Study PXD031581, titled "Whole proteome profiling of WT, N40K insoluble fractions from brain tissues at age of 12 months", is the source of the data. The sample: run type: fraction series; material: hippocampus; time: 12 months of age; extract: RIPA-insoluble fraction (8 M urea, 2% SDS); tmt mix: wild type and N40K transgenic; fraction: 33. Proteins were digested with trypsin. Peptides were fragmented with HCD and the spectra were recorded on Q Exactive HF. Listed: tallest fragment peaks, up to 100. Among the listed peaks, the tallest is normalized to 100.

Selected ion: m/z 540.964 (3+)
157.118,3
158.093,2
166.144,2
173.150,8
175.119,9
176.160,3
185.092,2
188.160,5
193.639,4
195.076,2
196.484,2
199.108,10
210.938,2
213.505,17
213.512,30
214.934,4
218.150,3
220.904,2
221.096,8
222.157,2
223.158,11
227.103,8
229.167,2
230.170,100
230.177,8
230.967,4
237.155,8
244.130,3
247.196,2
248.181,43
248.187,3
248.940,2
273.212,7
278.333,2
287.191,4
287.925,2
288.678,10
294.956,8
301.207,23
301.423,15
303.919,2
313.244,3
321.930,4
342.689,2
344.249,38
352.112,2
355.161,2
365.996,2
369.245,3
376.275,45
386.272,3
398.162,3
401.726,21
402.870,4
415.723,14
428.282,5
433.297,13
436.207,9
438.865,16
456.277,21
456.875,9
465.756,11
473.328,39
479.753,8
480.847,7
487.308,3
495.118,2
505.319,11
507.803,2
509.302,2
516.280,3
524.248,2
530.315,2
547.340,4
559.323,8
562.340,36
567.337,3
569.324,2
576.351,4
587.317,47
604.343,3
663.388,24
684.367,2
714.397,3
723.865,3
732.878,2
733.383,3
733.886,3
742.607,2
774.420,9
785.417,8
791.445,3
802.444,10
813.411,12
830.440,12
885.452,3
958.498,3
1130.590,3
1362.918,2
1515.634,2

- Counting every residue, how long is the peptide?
  The peptide has 10 residues.

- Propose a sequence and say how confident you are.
    (tmt)-RSMPEQTGEK(tmt) [0.99]

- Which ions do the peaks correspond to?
  193.64: b1^2+
230.17: tag ion
237.16: b2^2+
342.69: b4-NH3^2+
355.16: internal PEQ
376.28: y1
386.27: b1
415.72: b5^2+
456.28: b2-NH3
479.75: b6^2+
487.31: y2-H2O
505.32: y2
562.34: y3
576.35: a3
587.32: b3-NH3
604.34: b3
663.39: y4
684.37: b4-NH3
774.42: y5-NH3
791.45: y5
802.44: a5
813.41: b5-NH3
830.44: b5
958.50: b6

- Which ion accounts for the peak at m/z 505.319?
  The peak at m/z 505.319 is y2: the last 2 residues (EK), charge 1+.

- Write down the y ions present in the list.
  y1, y2, y3, y4 and y5.

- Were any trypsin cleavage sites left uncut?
  1, namely after R1.

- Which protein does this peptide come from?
  Large ribosomal subunit protein eL30 (Rpl30, P62889), residues 106 to 115.